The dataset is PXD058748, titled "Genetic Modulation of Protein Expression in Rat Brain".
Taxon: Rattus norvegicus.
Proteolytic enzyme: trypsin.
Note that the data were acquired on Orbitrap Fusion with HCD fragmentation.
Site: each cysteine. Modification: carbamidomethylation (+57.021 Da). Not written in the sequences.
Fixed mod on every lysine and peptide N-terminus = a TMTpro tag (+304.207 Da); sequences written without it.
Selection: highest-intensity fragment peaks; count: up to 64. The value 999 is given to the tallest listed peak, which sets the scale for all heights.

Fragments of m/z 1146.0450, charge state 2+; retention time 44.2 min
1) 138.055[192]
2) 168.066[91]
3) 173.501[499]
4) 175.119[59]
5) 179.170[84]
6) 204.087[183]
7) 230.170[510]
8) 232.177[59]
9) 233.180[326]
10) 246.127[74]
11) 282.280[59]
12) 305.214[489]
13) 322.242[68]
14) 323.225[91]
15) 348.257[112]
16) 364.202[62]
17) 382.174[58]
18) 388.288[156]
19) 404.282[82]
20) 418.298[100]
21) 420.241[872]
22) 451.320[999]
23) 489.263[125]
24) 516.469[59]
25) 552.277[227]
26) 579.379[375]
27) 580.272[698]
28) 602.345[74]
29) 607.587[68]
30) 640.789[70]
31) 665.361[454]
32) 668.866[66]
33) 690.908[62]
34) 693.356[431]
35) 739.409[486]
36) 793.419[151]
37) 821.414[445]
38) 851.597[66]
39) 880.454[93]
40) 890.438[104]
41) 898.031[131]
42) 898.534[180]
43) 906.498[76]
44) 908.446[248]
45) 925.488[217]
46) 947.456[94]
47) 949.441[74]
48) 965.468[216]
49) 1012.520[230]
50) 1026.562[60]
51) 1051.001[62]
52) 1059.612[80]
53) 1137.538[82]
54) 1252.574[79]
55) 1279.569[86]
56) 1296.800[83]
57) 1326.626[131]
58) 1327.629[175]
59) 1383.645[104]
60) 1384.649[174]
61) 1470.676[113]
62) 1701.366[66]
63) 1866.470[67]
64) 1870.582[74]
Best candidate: DCIQSGPGCSWCQK 0.99
Modified residues: only the fixed ones
Elemental formula: C83[13C]14H153N23[15N]4O30S3
Calculated mass: 2290.0790 Da
Precursor mass error: -1.5 ppm
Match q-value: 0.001
Protein: Integrin beta (Itgb2, A0A9K3Y824)
Precursor neutral mass: 2290.075 Da
Peaks accounted for: intact tag 305.214, b1 420.241, y1 451.320, a2 552.277, y2 579.379, b2 580.272, a3 665.361, b3 693.356, y3 739.409, a4 793.419, b4 821.414, a5 880.454, b5-H2O 890.438, b5 908.446, y4 925.488, b6-H2O 947.456, b6 965.468, y5 1012.520, parent-NH3++ 1137.538, b9 1279.569, y8 1326.626, y8 isotope 1327.629, y9 1383.645, y9 isotope 1384.649, y10 1470.676